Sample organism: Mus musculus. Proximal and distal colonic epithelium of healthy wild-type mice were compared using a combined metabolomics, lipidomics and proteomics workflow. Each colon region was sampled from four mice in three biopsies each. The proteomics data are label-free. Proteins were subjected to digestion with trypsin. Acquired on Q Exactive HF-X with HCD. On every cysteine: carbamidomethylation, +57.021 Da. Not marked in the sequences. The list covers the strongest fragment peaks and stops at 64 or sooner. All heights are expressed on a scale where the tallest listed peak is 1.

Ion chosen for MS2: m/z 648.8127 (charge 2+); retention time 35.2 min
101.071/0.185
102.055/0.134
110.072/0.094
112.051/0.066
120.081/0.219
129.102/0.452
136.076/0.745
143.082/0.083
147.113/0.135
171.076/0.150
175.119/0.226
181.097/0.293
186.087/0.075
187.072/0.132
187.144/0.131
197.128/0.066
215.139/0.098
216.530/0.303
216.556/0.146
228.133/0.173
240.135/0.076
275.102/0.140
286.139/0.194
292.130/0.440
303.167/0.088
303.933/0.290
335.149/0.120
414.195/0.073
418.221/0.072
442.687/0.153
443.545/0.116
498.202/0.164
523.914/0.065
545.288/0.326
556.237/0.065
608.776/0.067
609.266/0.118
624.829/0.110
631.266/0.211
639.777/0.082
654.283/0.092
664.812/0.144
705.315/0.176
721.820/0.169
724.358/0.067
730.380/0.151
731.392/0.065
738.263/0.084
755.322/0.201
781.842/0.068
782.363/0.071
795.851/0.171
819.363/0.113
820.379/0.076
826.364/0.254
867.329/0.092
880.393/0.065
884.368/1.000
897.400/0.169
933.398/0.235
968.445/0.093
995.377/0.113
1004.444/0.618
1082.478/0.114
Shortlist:
* LTNAAATSGDGYR: almost certain, 99%
Mods: none | Elemental formula: C53H85N17O21 | Cleavages seen: 8 of 12 | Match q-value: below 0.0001 | Species: Mus musculus | Stretches of unproven order: L1-T2, G9-Y12
Fragment annotation:
136.076,imm. Y
175.119,y1
187.144,a2
197.128,b2-H2O
215.139,b2
654.283,y6
730.380,b8
755.322,y7
826.364,y8
880.393,y9-NH3
897.400,y9
968.445,y10
1082.478,y11